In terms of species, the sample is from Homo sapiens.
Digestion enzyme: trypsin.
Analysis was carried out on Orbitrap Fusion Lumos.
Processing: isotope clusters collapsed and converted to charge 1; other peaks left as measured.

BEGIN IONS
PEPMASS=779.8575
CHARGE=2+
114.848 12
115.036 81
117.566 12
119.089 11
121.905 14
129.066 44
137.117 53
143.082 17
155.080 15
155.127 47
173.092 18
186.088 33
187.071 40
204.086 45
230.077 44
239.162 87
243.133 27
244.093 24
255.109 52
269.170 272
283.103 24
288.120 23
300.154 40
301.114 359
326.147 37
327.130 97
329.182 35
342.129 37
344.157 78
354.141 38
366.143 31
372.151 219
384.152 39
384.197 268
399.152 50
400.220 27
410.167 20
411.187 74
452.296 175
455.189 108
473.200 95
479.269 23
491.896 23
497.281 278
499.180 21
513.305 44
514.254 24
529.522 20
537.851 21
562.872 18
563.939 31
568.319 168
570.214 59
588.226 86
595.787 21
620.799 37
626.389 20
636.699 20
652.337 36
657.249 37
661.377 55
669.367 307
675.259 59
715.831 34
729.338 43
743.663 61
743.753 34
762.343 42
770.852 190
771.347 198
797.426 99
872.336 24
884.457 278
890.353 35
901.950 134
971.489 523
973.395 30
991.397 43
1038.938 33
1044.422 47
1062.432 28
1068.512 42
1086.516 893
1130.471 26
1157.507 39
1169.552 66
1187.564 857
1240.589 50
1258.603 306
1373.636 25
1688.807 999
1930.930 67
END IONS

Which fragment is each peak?
129.07 is b2, 137.12 is y1-H2O, 155.08 is internal AT-H2O, 155.13 is y1, 173.09 is internal AT, 186.09 is b3, 187.07 is internal DA, 230.08 is internal DN, 244.09 is internal GDA, 269.17 is y2, 283.10 is b4-H2O, 288.12 is internal DAT, 300.15 is internal ALD, 301.11 is b4, 344.16 is a5, 354.14 is b5-H2O, 372.15 is b5, 384.20 is y3, 455.19 is b6-H2O, 473.20 is b6, 479.27 is y4-H2O, 497.28 is y4, 568.32 is y5, 570.21 is b7-H2O, 588.23 is b7, 620.80 is y12-H2O(2+), 652.34 is y6-NH3, 657.25 is b8-H2O, 669.37 is y6, 675.26 is b8, 715.83 is y14(2+), 770.85 is precursor-H2O(2+), 771.35 is precursor-NH3(2+), 797.43 is y7, 872.34 is b10-H2O, 884.46 is y8, 890.35 is b10, 971.49 is y9, 973.40 is b11-H2O, 991.40 is b11, 1044.42 is b12-H2O, 1062.43 is b12, 1068.51 is y10-H2O, 1086.52 is y10, 1157.51 is b13-H2O, 1169.55 is y11-H2O, 1187.56 is y11, 1240.59 is y12-H2O, 1258.60 is y12, 1373.64 is y13

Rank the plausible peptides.
* AGGDATDSSQTALDNK[+8.0142]	0.99

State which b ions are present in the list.
b2, b3, b4, b5, b6, b7, b8, b10, b11 and b12.

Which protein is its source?
CLIP-associating protein 2 (CLASP2, O75122), residues 986 to 1001.

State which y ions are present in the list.
y1, y2, y3, y4, y5, y6, y7, y8, y9, y10, y11, y12, y13 and y14.

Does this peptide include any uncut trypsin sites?
No.